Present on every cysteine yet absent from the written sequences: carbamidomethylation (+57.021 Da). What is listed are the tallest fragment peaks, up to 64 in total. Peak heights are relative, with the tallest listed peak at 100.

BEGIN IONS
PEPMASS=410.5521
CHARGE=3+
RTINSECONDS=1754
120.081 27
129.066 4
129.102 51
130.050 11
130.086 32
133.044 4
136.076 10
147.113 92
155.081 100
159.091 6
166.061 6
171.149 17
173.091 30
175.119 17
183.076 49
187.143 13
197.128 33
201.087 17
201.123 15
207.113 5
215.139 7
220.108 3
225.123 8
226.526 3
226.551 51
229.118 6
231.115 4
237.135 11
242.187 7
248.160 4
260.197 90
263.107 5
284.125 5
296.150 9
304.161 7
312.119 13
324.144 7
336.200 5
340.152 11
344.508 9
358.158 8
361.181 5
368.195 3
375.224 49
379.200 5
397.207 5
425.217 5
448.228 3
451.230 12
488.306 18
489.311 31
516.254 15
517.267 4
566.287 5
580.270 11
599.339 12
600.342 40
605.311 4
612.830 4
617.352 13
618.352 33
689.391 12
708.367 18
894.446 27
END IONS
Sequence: VVHWKEFER - 90%
Mass error: -0.7 ppm
Matched intensity: 15%
Backbone bonds with an ion: 7 of 8
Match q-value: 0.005
Protein match: Diguanylate cyclase (GGDEF) domain-containing protein (Ferpe_1152, H9UCK9)
Residues: 305-313
Order taken from the database: none
Marked peaks:
- 120.08: imm(F)
- 159.09: imm(W)
- 171.15: a2
- 175.12: y1
- 304.16: y2
- 336.20: b3
- 344.51: y7^3
- 451.23: y3
- 516.25: y7^2
- 580.27: y4
- 708.37: y5
- 894.45: y6

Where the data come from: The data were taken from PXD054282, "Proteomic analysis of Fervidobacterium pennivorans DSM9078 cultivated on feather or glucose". Origin (species): Fervidobacterium pennivorans DSM 9078. Experimental condition: strain: DSM 9078; genome: CP003260. Protein cleavage by trypsin. The measurements were made on Orbitrap Exploris 480.